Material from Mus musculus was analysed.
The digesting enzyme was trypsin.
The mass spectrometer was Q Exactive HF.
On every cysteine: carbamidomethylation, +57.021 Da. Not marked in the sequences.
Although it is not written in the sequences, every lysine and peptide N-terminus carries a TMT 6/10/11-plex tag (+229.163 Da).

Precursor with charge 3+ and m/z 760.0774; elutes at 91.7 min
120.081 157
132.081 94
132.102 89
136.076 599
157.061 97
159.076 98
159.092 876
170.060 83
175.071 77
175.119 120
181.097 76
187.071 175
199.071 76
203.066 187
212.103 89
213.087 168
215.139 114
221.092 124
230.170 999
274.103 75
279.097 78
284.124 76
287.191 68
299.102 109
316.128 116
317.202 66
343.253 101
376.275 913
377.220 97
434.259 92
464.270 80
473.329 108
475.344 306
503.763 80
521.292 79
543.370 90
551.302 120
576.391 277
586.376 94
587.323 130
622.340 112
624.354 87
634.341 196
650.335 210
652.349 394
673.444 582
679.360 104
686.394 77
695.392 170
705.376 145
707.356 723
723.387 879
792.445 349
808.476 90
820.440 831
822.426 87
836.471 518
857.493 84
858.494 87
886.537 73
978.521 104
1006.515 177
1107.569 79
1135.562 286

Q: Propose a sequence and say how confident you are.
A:
1. GFSEGLWEIENNPTVK | almost certain

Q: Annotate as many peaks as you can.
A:
- imm F, 120.081
- int. EG-CO, 159.076
- imm W, 159.092
- int. EG, 187.071
- int. NP, 212.103
- whole tag, 230.170
- int. SEG, 274.103
- b1, 287.191
- int. WE, 316.128
- y1, 376.275
- b2, 434.259
- y2, 475.344
- b3, 521.292
- y3, 576.391
- a4, 622.340
- b4, 650.335
- y4, 673.444
- a5, 679.360
- b5, 707.356
- a6, 792.445
- b6, 820.440
- a7, 978.521
- b7, 1006.515
- a8, 1107.569
- b8, 1135.562

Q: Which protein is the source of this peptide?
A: Hepatoma-derived growth factor (Hdgf, P51859), residues 81 to 96.

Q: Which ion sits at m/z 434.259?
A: What appears at m/z 434.259 is b2, namely the first 2 residues (GF), charge 1+.

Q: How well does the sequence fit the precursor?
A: Using the theoretical m/z of 760.0755, one obtains an error of +2.5 ppm.